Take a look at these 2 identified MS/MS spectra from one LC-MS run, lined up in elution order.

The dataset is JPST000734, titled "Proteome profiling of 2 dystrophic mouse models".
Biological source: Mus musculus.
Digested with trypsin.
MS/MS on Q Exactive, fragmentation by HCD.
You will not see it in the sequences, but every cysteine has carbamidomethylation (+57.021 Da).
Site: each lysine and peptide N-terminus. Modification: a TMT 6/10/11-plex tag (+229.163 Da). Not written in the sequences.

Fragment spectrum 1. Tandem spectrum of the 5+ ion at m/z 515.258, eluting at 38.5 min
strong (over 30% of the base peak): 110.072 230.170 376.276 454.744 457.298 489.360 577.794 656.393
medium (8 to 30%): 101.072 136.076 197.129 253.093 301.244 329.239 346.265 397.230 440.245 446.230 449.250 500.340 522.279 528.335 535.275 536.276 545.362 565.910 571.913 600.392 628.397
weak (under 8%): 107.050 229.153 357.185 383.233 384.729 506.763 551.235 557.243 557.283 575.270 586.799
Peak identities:
376.276  y1 +K
489.360  y2 +L
449.250  y5(2+) +E(ca)LQ
506.763  y6(2+) +D
557.283  y7(2+) +T
329.239  b1 +V
457.298  b2 +Q
528.335  b3 +A
656.393  b4 +Q
397.230  b5(2+) +H
454.744  b6(2+) +D
536.276  b7(2+) +Y
586.799  b8(2+) +T
600.392  y3-NH3
440.245  y5-H2O(2+)
446.230  b6-NH3(2+)
577.794  b8-H2O(2+)
301.244  a1
500.340  a3
628.397  a4
253.093  int HD
101.072  imm Q
110.072  imm H
136.076  imm Y
230.170  tag ion
Putative peptide: VQAQHDYTATDTDELQLK with a calcium ion in place of two protons (+37.947 Da) (unlocalised) (highly likely)

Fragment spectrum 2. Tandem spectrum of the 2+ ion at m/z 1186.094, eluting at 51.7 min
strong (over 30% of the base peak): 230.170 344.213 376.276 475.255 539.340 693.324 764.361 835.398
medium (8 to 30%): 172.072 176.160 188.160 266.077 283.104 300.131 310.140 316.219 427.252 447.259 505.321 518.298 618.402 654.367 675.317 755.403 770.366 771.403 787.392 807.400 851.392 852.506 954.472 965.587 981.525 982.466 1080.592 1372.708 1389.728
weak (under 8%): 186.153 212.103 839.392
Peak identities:
376.276  y1 +K
539.340  y2 +Y
654.367  y3 +D
981.525  y7
1080.592  y8 +V
1389.728  y11 +PPD
344.213  b1 +N
475.255  b2 +M
693.324  b3 +W(diox)
764.361  b4 +A
835.398  b5 +A
982.466  b6 +F
1372.708  y11-NH3
675.317  b3-H2O
316.219  a1
447.259  a2
807.400  a5
954.472  a6
172.072  int GN
310.140  int PPD
230.170  tag ion
Putative peptide: NMW(diox)AAFPPDVGGNVDYK (highly likely)
Modified residues: dioxidation on W3
Calculated mass: 2370.1720 Da
Cleavages seen: 11 of 16